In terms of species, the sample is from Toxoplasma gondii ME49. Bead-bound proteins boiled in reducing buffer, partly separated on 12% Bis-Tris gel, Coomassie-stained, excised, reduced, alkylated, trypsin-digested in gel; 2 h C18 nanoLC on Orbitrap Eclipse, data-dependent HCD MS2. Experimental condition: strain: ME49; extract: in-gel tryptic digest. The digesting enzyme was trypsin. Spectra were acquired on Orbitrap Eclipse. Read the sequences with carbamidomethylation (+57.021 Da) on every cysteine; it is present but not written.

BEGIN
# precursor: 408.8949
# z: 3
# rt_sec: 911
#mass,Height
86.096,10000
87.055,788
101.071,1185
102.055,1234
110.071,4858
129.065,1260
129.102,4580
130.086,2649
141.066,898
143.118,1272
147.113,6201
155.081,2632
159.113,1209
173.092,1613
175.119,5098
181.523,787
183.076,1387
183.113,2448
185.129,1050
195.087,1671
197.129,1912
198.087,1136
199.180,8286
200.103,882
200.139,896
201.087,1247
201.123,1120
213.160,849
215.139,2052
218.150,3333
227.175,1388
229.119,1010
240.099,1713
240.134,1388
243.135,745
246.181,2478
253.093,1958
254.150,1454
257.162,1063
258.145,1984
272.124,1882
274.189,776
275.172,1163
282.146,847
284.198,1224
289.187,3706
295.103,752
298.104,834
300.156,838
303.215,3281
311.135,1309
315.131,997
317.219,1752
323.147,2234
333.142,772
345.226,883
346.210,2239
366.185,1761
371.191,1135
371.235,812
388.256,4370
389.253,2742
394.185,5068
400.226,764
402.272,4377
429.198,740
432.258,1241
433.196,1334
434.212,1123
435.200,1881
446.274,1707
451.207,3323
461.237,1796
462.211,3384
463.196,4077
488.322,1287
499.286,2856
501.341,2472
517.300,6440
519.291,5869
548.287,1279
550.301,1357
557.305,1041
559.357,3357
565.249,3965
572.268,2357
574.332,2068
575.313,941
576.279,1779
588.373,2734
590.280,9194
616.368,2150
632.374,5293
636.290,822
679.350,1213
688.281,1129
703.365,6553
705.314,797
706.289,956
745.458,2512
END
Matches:
* QVDHILSEKR | secure
PTMs: none; Calculated mass: 1223.6622 Da; Precursor error: +0.5 ppm; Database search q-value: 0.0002; Source protein: AGC kinase (TGME49_226030, A0A125YVN4); Residues: 77-86; Neutral mass: 1223.663 Da
Ions assigned: 86.096 [L/I immonium], 101.071 [a1], 102.055 [E immonium], 110.071 [H immonium], 175.119 [y1], 200.139 [a2], 303.215 [y2], 432.258 [y3], 462.211 [b4-H2O], 463.196 [b4-NH3], 519.291 [y4], 576.279 [b5-NH3], 632.374 [y5], 745.458 [y6]
Probable co-eluting peptide: HGAGAGNASVLAAK, charge 3, m/z 408.55; its peaks: 147.113 [y1], 195.087 [b2], 218.150 [y2], 289.187 [y3], 323.147 [b4], 394.185 [b5], 402.272 [y4], 451.207 [b6], 501.341 [y5], 565.249 [b7], 588.373 [y6], 636.290 [b8]